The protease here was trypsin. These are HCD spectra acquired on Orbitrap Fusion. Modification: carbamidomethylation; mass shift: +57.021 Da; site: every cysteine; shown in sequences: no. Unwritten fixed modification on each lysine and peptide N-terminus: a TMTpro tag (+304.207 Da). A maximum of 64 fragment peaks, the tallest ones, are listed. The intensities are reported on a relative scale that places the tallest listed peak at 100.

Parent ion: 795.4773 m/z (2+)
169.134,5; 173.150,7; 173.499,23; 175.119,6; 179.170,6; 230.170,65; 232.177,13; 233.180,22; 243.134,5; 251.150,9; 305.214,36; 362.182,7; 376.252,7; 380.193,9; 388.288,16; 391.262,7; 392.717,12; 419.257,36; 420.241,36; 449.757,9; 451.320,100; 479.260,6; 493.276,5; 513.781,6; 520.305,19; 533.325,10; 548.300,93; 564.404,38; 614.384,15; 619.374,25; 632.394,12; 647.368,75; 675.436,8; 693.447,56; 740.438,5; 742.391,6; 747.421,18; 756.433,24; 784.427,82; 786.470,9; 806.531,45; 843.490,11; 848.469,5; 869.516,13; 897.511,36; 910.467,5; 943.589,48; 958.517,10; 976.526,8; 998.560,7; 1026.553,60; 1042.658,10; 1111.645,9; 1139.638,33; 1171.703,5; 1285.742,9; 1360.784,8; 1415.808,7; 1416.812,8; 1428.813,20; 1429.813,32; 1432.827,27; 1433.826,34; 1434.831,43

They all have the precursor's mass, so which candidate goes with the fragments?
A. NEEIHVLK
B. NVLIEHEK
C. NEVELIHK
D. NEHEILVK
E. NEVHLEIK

Answer: E
Matched fragment ions of the b and y series: 9 for A, 4 for B, 8 for C, 6 for D and 16 for E.

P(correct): 0.99
Peak labels:
* 451.320 = y1
* 564.404 = y2
* 693.447 = y3
* 806.531 = y4
* 943.589 = y5
* 1042.658 = y6
* 1171.703 = y7
* 419.257 = b1
* 548.300 = b2
* 647.368 = b3
* 784.427 = b4
* 392.717 = b4++
* 897.511 = b5
* 1026.553 = b6
* 513.781 = b6++
* 1139.638 = b7
* 675.436 = y3-H2O
* 391.262 = a1
* 520.305 = a2
* 619.374 = a3
* 756.433 = a4
* 869.516 = a5
* 998.560 = a6
* 1111.645 = a7
* 786.470 = p-H2O++
* 243.134 = int. LE
* 251.150 = int. HL
* 362.182 = int. HLE-H2O
* 380.193 = int. HLE
* 479.260 = int. EVHL
* 493.276 = int. HLEI
* 305.214 = whole tag